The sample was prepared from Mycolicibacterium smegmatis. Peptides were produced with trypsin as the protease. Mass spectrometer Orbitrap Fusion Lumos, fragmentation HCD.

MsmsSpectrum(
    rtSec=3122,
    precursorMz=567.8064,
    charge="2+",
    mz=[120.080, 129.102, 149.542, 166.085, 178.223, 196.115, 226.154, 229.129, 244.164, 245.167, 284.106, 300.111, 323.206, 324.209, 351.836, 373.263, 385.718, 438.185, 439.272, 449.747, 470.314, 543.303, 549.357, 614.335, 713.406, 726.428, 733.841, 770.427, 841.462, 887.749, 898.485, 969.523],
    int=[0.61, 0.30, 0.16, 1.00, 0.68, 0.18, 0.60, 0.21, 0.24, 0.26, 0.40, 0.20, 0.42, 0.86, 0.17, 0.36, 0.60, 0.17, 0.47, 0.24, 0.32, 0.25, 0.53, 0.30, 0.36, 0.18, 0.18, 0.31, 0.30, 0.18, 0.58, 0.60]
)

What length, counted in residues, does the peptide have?
Its length is 11 residues.

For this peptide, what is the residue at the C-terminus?
Phenylalanine, written F.

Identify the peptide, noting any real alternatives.
#1 RSWLAVGAGAF (almost certain)

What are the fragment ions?
120.08 (immonium F), 166.09 (y1), 385.72 (b7²⁺), 449.75 (b9²⁺), 543.30 (b4), 614.34 (b5), 713.41 (b6), 770.43 (b7), 841.46 (b8), 898.49 (b9), 969.52 (b10)